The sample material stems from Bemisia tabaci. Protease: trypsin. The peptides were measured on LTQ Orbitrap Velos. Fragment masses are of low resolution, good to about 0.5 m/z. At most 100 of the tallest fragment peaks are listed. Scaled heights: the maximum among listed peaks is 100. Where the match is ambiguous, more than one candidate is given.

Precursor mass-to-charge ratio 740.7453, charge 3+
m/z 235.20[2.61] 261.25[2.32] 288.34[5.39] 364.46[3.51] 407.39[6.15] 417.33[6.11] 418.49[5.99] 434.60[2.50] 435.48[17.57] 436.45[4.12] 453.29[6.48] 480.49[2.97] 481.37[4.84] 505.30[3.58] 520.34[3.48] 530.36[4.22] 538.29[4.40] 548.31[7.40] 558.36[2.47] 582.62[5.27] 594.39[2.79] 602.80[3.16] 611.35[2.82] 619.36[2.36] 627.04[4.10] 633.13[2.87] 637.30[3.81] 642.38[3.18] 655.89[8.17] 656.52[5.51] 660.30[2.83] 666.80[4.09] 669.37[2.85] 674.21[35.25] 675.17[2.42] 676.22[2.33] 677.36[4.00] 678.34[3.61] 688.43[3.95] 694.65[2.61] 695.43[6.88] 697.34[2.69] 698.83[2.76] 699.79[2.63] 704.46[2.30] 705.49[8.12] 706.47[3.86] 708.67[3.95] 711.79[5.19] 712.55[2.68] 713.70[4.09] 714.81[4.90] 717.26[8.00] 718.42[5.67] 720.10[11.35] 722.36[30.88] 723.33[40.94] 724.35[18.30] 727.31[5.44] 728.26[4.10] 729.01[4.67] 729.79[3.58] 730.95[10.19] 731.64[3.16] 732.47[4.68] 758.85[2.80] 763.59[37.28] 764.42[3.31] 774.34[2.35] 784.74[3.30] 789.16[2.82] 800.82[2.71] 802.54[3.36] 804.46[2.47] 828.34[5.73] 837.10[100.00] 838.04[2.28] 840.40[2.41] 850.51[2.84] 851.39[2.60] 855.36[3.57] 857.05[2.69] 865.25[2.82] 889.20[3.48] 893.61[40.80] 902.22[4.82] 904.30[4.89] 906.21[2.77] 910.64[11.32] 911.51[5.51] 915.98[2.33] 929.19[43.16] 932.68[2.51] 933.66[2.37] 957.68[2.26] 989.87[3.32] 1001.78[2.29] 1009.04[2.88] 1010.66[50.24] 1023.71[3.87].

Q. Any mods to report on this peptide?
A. Negative.

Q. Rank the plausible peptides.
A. SLYAIFSQFGQILDIVHLR
Confidence in the match: secure, 99%

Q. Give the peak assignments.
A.
- y2, 288.34
- b4, 435.48
- b4 13C, 436.45
- b5, 548.31
- y11^2, 655.89
- y17^3, 674.21
- b6, 695.43
- y12^2, 720.10
- y13^2, 763.59
- y14^2, 837.10
- y15^2, 893.61
- b8, 910.64
- b8 13C, 911.51
- y16^2, 929.19
- y17^2, 1010.66

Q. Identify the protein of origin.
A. Sans fille (BEMITA_LOCUS4698, A0A3R5VVK4), residues 28 to 46.